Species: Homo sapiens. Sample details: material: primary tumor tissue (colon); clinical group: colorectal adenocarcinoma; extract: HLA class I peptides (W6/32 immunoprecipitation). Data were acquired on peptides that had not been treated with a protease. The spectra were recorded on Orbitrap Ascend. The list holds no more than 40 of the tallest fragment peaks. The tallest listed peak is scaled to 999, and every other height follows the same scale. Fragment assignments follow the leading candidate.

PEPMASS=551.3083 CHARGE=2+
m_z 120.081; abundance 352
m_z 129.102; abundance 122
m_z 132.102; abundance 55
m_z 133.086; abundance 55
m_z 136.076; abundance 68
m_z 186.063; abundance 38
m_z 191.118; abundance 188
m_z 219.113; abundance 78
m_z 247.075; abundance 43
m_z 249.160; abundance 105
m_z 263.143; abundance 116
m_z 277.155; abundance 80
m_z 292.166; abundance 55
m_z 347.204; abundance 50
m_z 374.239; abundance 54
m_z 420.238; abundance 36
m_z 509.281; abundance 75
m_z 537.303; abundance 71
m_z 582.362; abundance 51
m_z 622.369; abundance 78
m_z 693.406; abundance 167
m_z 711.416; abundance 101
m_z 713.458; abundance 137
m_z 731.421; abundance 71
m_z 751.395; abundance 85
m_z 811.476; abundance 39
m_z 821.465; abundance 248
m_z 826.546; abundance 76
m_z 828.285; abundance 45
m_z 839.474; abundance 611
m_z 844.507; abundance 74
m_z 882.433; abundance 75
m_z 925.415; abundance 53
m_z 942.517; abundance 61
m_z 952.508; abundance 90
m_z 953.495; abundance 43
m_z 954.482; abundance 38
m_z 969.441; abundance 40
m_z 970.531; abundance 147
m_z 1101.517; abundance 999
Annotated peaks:
132.102 y1 +I
263.143 y2 +M
731.421 y6
844.507 y7 +I
711.416 b6
839.474 b7 +Q
420.238 b7 2+
509.281 b4-H2O
622.369 b5-H2O
693.406 b6-H2O
347.204 b6-H2O 2+
821.465 b7-H2O
952.508 b8-H2O
953.495 b8-NH3
811.476 a7
Best candidate: EQIRLAQMI
Estimated confidence: 99%
Modified residues: none; Chemical formula: C47H84N14O14S; Calculated mass: 1100.6012 Da; Explained intensity: 37%; Cleavages seen: 5 of 8; Observed mass: 1100.602 Da; Stretches of unproven order: E1-Q2, R4-A6